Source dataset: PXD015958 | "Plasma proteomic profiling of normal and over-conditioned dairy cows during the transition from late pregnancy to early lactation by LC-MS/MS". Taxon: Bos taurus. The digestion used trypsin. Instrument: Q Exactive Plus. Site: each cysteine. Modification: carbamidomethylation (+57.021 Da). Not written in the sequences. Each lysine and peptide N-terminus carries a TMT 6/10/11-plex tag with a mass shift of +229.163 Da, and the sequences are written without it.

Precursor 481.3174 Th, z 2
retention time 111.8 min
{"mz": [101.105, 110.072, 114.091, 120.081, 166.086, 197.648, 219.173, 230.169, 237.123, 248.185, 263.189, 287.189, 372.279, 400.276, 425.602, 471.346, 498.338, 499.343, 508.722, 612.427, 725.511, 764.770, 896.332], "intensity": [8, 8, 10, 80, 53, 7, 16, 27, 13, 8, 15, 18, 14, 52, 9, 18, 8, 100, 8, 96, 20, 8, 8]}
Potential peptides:
* GLVLIAF (99%)
Precursor error: -0.9 ppm | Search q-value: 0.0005 | Protein: Albumin (ALB, P02769) | Residues: 45-51 | Measured neutral mass: 960.620 Da | Termini: one end was not made by the enzyme
Labelled peaks:
- y1, 166.086
- y2, 237.123
- b1, 287.189
- b2, 400.276
- b3, 499.343
- b4, 612.427
- b5, 725.511
- a2, 372.279
- a3, 471.346
- Imm-F, 120.081
- whole tag, 230.169